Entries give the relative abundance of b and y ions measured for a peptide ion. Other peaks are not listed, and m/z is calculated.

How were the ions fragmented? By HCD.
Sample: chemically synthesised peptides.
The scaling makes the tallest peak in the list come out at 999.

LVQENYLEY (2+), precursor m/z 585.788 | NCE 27
182.0812 999 y1+
213.1598 34 b2+
311.1237 86 y2+
341.2183 36 b3+
584.3038 99 b5+
747.3672 237 b6+
860.4512 63 b7+
958.4153 22 y7+
989.4938 50 b8+

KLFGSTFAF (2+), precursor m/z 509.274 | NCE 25
166.0863 999 y1+
237.1234 419 y2+
242.1863 36 b2+
384.1918 29 y3+
389.2547 48 b3+
391.2158 33 b7++
426.7343 35 b8++
533.3082 33 b5+
629.2930 21 y6+
634.3559 154 b6+
776.3614 40 y7+
781.4243 636 b7+
852.4614 881 b8+

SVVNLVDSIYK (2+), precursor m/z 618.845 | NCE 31
147.1128 81 y1+
187.1077 999 b2+
286.1761 151 b3+
310.1761 305 y2+
400.2191 104 b4+
419.2395 16 y7++
423.2602 65 y3+
476.2609 6 y8++
510.2922 291 y4+
513.3031 87 b5+
525.7951 13 y9++
612.3715 6 b6+
625.3192 533 y5+
724.3876 793 y6+
837.4716 486 y7+
951.5146 864 y8+
1050.5830 681 y9+

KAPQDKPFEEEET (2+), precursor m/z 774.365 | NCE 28
120.0655 82 y1+
200.1394 319 b2+
249.1081 76 y2+
297.1921 12 b3+
378.1507 55 y3+
425.2507 52 b4+
507.1933 41 y4+
521.2719 42 b9++
540.2776 220 b5+
585.7931 119 b10++
626.2724 6 y10++
650.3144 367 b11++
668.3726 248 b6+
674.7988 999 y11++
710.3174 87 y12++
714.8357 690 b12++
880.3571 244 y7+
912.4938 60 b8+
1008.4520 84 y8+
1041.5364 96 b9+
1123.4790 74 y9+
1170.5790 80 b10+
1251.5376 21 y10+
1299.6216 47 b11+
1348.5903 208 y11+
1419.6274 29 y12+

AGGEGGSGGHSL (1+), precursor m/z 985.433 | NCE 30
356.1928 498 y3+
413.2143 153 y4+
470.2358 258 y5+
557.2678 192 y6+
614.2892 134 y7+
671.3107 511 y8+
767.3067 999 b10+
800.3533 80 y9+
854.3387 658 b11+
857.3748 312 y10+
914.3962 124 y11+

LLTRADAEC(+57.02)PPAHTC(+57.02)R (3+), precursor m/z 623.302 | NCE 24
175.1190 28 y1+
227.1754 31 b2+
287.1317 52 y4++
335.1496 29 y2+
371.1767 65 y6++
419.7031 999 y7++
435.7376 51 b8++
436.1973 52 y3+
499.7184 230 y8++
515.7529 165 b9++
564.2793 26 b10++
573.2562 151 y4+
599.7582 84 y10++
644.2933 115 y5+
670.3882 80 b6+
716.8537 74 b13++
741.3461 359 y6+
821.3647 52 y14++
838.3988 444 y7+
870.4680 358 b8+
877.9067 37 y15++
998.4295 36 y8+
1030.4987 491 b9+
1295.6412 22 b12+
1313.5361 20 y11+

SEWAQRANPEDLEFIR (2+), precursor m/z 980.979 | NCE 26
175.1190 132 y1+
435.2714 126 y3+
474.1983 29 b4+
677.3981 999 y5+
680.3544 20 y11++
758.3580 35 b6+
763.8472 33 b13++
792.4250 117 y6+
829.3951 23 b7+
872.9419 631 y14++
943.4380 131 b8+
1018.5204 165 y8+
1169.5334 104 b10+
1203.6005 74 y10+
1284.5603 651 b11+
1526.6870 40 b13+